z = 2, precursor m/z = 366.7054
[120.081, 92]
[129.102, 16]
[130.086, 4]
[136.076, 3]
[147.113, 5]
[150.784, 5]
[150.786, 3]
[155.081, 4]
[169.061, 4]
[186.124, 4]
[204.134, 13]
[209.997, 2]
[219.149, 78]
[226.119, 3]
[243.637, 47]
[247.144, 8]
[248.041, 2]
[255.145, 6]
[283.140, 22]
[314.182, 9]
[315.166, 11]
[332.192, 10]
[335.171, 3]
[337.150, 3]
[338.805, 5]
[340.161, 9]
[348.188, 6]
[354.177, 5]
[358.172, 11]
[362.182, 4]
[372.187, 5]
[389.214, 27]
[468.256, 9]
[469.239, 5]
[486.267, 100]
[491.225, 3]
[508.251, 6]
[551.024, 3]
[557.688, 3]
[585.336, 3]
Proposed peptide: FVPGQGK
Posterior probability: 99%
Close rivals: none
Modified residues: none | Theoretical neutral mass: 731.3966 Da | Error: -0.5 ppm | Explained intensity: 84% | Observed mass: 731.396 Da
Interpreted peaks: 120.081 = imm(F); 129.102 = y1-H2O; 130.086 = y1-NH3; 147.113 = y1; 155.081 = internal PG; 186.124 = y2-H2O; 204.134 = y2; 219.149 = a2; 243.637 = y5^2; 247.144 = b2; 283.140 = internal PGQ; 314.182 = y3-H2O; 315.166 = y3-NH3; 332.192 = y3; 340.161 = internal PGQG; 372.187 = y4-NH3; 389.214 = y4; 469.239 = y5-NH3; 486.267 = y5; 585.336 = y6

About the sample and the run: The sample was prepared from Chlamydomonas reinhardtii. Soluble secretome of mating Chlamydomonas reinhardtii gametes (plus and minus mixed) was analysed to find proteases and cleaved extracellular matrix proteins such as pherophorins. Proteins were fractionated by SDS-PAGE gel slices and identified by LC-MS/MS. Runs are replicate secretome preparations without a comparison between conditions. Recorded for this sample: material: soluble secretome of mating gametes; extract: SDS-PAGE gel slice, tryptic digest. Protein cleavage by trypsin. Run on Orbitrap Fusion.